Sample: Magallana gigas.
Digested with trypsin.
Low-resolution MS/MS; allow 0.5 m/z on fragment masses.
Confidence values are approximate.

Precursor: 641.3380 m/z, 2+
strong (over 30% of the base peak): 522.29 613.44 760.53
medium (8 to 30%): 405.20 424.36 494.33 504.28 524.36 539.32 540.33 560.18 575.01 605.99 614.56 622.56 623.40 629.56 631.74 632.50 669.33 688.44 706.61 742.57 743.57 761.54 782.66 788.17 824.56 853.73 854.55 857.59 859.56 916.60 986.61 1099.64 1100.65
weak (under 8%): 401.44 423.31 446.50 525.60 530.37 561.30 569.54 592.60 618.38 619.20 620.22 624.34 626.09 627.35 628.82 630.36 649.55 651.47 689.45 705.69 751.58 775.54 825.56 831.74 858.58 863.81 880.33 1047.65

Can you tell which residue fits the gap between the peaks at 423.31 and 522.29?
Taking the difference yields 98.98, in agreement with valine (V), residue mass 99.07.

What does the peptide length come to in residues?
Peptide length = 11 residues.

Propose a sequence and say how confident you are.
1. SFMGVFPDIIR (0.99)

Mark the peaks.
y3 (401.44), b4-H2O (405.20), b4 (423.31), a5 (494.33), b5-H2O (504.28), b5 (522.29), y9++ (524.36), y5 (613.44), y5 isotope (614.56), b6-H2O (651.47), b6 (669.33), y6 (760.53), y6 isotope (761.54), y7 (859.56), y8 (916.60), y9 (1047.65)

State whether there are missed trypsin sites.
None were missed.

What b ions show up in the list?
b4, b5 and b6.

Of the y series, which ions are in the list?
y3, y5, y6, y7, y8 and y9.